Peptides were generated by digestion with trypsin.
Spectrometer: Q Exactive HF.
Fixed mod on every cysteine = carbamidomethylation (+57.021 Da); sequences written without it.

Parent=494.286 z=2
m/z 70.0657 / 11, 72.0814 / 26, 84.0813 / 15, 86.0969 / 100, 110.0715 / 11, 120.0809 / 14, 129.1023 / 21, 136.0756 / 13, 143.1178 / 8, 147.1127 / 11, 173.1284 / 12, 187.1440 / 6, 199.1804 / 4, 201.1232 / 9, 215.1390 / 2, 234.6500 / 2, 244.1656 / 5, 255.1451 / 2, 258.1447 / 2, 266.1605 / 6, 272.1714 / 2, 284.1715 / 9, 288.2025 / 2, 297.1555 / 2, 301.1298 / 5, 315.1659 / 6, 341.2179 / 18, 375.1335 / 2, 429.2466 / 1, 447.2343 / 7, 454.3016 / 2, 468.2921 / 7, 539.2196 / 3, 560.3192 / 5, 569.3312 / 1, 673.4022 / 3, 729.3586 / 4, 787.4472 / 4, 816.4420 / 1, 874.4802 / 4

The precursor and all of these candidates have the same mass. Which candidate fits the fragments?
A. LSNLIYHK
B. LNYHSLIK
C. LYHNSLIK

Result: A, LSNLIYHK. The b and y ion matches total 9 for A, 2 for B and 2 for C.

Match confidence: 0.99
Assignments:
| m/z | ion |
|---|---|
| 147.11 | y1 |
| 284.17 | y2 |
| 447.23 | y3 |
| 560.32 | y4 |
| 673.40 | y5 |
| 787.45 | y6 |
| 874.48 | y7 |
| 201.12 | b2 |
| 315.17 | b3 |
| 129.10 | y1-H2O |
| 266.16 | y2-H2O |
| 297.16 | b3-H2O |
| 173.13 | a2 |
| 301.13 | YH internal |
| 341.22 | NLI internal |
| 84.08 | imm K-NH3 |
| 86.10 | imm L/I |
| 110.07 | imm H |
| 136.08 | imm Y |